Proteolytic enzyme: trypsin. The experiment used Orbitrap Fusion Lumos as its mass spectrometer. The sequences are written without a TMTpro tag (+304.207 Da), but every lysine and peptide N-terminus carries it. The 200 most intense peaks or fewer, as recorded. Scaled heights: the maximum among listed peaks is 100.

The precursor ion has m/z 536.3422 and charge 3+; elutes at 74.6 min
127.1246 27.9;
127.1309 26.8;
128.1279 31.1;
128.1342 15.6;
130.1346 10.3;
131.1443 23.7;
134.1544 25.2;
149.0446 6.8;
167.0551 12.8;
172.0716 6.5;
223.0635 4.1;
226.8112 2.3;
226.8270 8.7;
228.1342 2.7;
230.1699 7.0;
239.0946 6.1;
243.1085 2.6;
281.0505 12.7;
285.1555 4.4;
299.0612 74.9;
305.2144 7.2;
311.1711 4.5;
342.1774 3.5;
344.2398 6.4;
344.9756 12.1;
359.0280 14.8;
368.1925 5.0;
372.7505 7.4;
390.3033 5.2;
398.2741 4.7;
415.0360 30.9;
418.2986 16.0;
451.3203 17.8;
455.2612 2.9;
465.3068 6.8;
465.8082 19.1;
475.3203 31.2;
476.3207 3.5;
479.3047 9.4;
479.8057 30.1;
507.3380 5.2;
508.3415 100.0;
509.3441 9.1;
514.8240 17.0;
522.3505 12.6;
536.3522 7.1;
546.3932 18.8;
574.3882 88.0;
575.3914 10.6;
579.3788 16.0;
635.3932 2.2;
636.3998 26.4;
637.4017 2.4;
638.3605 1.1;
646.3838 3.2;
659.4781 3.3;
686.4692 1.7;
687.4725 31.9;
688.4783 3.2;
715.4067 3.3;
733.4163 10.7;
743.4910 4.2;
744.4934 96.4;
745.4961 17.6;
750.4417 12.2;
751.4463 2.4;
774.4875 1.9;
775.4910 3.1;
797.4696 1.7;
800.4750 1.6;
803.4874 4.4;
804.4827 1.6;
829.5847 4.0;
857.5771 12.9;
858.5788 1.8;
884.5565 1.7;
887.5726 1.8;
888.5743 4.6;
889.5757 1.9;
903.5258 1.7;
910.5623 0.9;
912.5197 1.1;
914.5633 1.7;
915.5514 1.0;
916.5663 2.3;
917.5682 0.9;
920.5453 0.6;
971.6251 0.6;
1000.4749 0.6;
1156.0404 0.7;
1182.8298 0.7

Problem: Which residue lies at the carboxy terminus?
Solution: Residue: lysine (K).

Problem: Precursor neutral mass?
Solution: 1606.005 Da, calculated as (m/z − 1.00728) × 3.

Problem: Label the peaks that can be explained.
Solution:
reporter: 127.1246
reporter: 127.1309
reporter: 128.1279
reporter: 128.1342
reporter: 130.1346
reporter: 131.1443
reporter: 134.1544
int(NG): 172.0716
int(LN): 228.1342
int(NGA): 243.1085
int(GLN): 285.1555
tag ion: 305.2144
int(GLNG): 342.1774
a(1): 390.3033
b(1): 418.2986
y(1): 451.3203
b(2): 475.3203
b(2) M+1: 476.3207
y(2): 508.3415
y(2) M+1: 509.3441
a(3): 546.3932
b(3): 574.3882
b(3) M+1: 575.3914
y(3): 579.3788
y(4): 636.3998
y(4) M+1: 637.4017
a(4): 659.4781
b(4): 687.4725
b(4) M+1: 688.4783
y(5)-NH3: 733.4163
b(5): 744.4934
b(5) M+1: 745.4961
y(5): 750.4417
y(5) M+1: 751.4463
a(6): 829.5847
b(6): 857.5771
b(6) M+1: 858.5788
y(7)-NH3: 903.5258
y(7): 920.5453
b(7): 971.6251

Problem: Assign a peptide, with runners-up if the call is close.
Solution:
  IGVLGLNGAGK (99%)

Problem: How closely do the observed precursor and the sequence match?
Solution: That is an error of -1.0 ppm, since the calculated m/z is 536.3427.